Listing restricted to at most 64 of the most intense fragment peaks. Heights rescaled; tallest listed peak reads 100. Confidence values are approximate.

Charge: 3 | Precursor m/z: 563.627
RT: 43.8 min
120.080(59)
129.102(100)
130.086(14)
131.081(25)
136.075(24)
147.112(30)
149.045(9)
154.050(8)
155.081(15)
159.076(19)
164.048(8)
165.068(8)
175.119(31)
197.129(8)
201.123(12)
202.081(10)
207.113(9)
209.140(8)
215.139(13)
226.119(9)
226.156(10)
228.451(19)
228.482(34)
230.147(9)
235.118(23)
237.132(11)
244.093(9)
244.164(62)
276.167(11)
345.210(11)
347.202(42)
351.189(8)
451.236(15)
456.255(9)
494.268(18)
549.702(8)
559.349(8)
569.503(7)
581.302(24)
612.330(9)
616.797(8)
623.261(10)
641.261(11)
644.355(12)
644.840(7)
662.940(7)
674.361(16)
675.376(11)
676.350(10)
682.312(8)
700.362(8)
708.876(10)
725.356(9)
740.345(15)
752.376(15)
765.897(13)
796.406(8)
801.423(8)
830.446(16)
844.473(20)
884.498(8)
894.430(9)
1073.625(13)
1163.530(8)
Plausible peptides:
- ASNEDVTKAVDITTPK, very strong
Elemental formula: C71H121N19O28
Matched intensity: 35%
Backbone bonds with an ion: 10 of 15
Protein match: PC4 and SFRS1-interacting protein (PSIP1, O75475)
Protein positions: 128-143
Taxon: Homo sapiens
Precursor neutral mass: 1687.859 Da
Stretches of unproven order: A1-S2, D5-V6, T7-K8, A9-V10, I12-T13
Assignments: {"147.112": "y1", "244.164": "y2", "345.210": "y3", "559.349": "y5", "674.361": "y6", "844.473": "y8", "1073.625": "y10", "644.355": "y12++", "708.876": "y13++", "765.897": "y14++", "159.076": "b2", "129.102": "y1-H2O", "130.086": "y1-NH3", "700.362": "y13-NH3++", "131.081": "a2"}
Likely co-fragmented peptide: HPGSFDVVHVKDANGNSFATR/4 at m/z 564.53, with y1 175.119, b2 235.118, y2 276.167, y3 347.202, y4 494.268, y5 581.302, b6 641.261

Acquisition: Taxonomy: Homo sapiens. Recorded for this sample: strain: HEK-293T; material: nuclear extract; extract: mNeonGreen-Trap immunoprecipitation. Protease: trypsin. Fragmentation was carried out by HCD, with Orbitrap Exploris 480 as the instrument.